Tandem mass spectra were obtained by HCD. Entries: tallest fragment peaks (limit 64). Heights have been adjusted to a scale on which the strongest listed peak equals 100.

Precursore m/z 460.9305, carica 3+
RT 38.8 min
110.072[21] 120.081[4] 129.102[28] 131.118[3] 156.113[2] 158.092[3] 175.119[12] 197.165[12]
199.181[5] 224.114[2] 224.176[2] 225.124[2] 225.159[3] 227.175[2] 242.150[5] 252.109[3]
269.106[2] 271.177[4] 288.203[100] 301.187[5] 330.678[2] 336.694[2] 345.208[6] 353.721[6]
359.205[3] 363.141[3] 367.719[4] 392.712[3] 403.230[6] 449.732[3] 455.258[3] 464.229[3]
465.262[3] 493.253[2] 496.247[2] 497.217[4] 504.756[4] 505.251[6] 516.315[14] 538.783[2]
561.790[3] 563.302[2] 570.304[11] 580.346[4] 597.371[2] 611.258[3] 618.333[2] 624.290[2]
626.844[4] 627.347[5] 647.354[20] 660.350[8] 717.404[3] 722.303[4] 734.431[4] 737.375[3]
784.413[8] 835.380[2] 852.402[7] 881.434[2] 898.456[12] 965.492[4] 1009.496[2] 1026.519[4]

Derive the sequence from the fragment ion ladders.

Precursor (3+) at m/z 460.9305: neutral mass 1379.770 Da.

Series: y; read from: C-terminus; start: water plus a proton (19.018):
y1 175.119: +156.101 = R
y2 288.203: +113.084 = L/I
y3 403.230: +115.027 = D
y4 516.315: +113.085 = L/I
y5 647.354: +131.039 = M
y6 784.413: +137.059 = H
y7 898.456: +114.043 = N
y8 1026.519: +128.063 = Q
End of the y ladder to MH+: 354.26 = an unread stretch

b ions read from the N-terminal end; the starting point is a proton (1.007):
b? 597.371: +596.364 = an unread stretch
b? 734.431: +137.060 = H

These steps get as far as (354.26 Da)QNHMLDLR, leaving the gaps open. Mass does not tell L from I, so L stands for either.

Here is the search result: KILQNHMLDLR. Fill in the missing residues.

KIL accounts for the 354.26 gap (calc. 354.263).
Peptide mass: 1379.771 Da (calculated).

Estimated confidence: high, 99%
Fragment assignments: imm(H) (110.072); y(1)-NH3+ (158.092); y(1)+ (175.119); internal IL-CO (199.181); internal NH-CO (224.114); b(2)-H2O+ (224.176); b(2)-NH3+ (225.159); internal IL (227.175); internal LQ (242.150); internal NH (252.109); internal HM (269.106); y(2)-NH3+ (271.177); y(2)+ (288.203); b(6)-NH3++ (359.205); b(6)++ (367.719); y(6)++ (392.712); y(3)+ (403.230); y(7)++ (449.732); p-NH3+++ (455.258); internal LQNH (493.253); internal HMLD (497.217); y(8)-H2O++ (504.756); y(8)-NH3++ (505.251); y(4)+ (516.315); b(9)-NH3++ (538.783); y(9)-NH3++ (561.790); y(9)++ (570.304); b(5)-NH3+ (580.346); b(5)+ (597.371); y(10)-NH3++ (618.333); y(10)++ (626.844); y(10)++ isotope (627.347); y(5)+ (647.354); b(6)-NH3+ (717.404); b(6)+ (734.431); y(6)+ (784.413); y(7)-NH3+ (881.434); y(7)+ (898.456); y(8)-NH3+ (1009.496); y(8)+ (1026.519)